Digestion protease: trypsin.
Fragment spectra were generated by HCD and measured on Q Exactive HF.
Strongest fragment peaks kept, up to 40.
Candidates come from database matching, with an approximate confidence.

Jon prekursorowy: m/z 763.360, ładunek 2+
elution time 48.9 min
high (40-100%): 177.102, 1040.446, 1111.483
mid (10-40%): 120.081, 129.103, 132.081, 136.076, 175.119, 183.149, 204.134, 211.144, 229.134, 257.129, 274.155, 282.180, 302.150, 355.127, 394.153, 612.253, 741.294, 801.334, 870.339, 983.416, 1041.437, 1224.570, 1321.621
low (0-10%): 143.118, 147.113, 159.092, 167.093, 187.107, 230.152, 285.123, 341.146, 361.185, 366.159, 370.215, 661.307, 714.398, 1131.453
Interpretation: (cam)-FPLAGLEENYC(cam)R
Estimated confidence: likely
Neutral mass: 1524.705 Da
Ion assignments: 177.102 (a1) | 1111.483 (y9) | 1040.446 (y8) | 1224.570 (y10) | 183.149 (internal PL-CO) | 1321.621 (y11) | 870.339 (y6) | 175.119 (y1) | 211.144 (internal PL) | 120.081 (imm F) | 274.155 (a2) | 741.294 (y5) | 612.253 (y4) | 302.150 (b2) | 136.076 (imm Y) | 983.416 (y7) | 282.180 (internal PLA) | 661.307 (y11²⁺)